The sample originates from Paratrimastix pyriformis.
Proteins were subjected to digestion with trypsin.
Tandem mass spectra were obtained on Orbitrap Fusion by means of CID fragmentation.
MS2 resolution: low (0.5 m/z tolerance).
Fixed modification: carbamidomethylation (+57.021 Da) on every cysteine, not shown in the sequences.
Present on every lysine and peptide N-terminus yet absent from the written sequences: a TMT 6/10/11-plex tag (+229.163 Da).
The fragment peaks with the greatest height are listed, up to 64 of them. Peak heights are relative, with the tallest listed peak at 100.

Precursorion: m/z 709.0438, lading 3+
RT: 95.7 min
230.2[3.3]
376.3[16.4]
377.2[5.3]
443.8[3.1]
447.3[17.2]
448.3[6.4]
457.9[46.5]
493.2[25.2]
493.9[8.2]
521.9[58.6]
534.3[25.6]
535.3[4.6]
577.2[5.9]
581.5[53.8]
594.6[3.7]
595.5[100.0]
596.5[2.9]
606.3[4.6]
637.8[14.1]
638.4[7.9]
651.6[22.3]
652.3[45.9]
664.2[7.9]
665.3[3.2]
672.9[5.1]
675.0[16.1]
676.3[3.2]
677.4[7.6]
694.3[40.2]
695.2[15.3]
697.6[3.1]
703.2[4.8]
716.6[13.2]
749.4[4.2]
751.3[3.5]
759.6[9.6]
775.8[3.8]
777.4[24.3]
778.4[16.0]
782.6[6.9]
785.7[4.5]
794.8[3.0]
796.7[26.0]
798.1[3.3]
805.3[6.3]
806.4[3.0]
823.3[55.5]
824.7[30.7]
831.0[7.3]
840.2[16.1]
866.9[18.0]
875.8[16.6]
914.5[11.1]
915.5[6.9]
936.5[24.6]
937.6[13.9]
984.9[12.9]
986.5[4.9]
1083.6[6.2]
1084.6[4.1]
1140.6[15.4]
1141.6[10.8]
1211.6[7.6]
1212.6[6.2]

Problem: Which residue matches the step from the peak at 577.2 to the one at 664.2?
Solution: The gap is 87.0, which matches serine (S), residue mass 87.0.

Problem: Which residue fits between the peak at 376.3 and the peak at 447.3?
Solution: That is a gap of 71.0, so it matches alanine (A) (residue mass 71.0).

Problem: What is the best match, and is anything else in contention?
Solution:
  FAESIHAGFIECSAK (confident)

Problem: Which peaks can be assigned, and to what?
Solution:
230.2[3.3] ?
376.3[16.4] y_1
377.2[5.3] ?
443.8[3.1] ?
447.3[17.2] y_2
448.3[6.4] b_2
457.9[46.5] b_6^2
493.2[25.2] b_7^2
493.9[8.2] ?
521.9[58.6] b_8^2
534.3[25.6] y_3
535.3[4.6] y_3+i
577.2[5.9] b_3
581.5[53.8] ?
594.6[3.7] ?
595.5[100.0] b_9^2
596.5[2.9] ?
606.3[4.6] y_9^2
637.8[14.1] ?
638.4[7.9] ?
651.6[22.3] ?
652.3[45.9] b_10^2
664.2[7.9] b_4
665.3[3.2] b_4+i
672.9[5.1] ?
675.0[16.1] y_10^2
676.3[3.2] y_4-18
677.4[7.6] y_4-17
694.3[40.2] y_4
695.2[15.3] y_4+i
697.6[3.1] ?
703.2[4.8] ?
716.6[13.2] b_11^2
749.4[4.2] ?
751.3[3.5] ?
759.6[9.6] ?
775.8[3.8] ?
777.4[24.3] b_5
778.4[16.0] ?
782.6[6.9] ?
785.7[4.5] ?
794.8[3.0] ?
796.7[26.0] b_12^2
798.1[3.3] ?
805.3[6.3] y_5-18
806.4[3.0] ?
823.3[55.5] y_5
824.7[30.7] ?
831.0[7.3] ?
840.2[16.1] b_13^2
866.9[18.0] ?
875.8[16.6] b_14^2
914.5[11.1] b_6
915.5[6.9] b_6+i
936.5[24.6] y_6
937.6[13.9] y_6+i
984.9[12.9] ?
986.5[4.9] ?
1083.6[6.2] y_7
1084.6[4.1] y_7+i
1140.6[15.4] y_8
1141.6[10.8] y_8+i
1211.6[7.6] y_9
1212.6[6.2] y_9+i

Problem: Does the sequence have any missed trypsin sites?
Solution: No site was missed.

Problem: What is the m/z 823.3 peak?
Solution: The signal at m/z 823.3 corresponds to y_5, namely the last 5 residues (ECSAK), charge 1+.

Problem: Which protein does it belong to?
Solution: Ras-related protein Rap-1 (PAPYR_7758, A0ABQ8UHZ1), residues 136 to 150.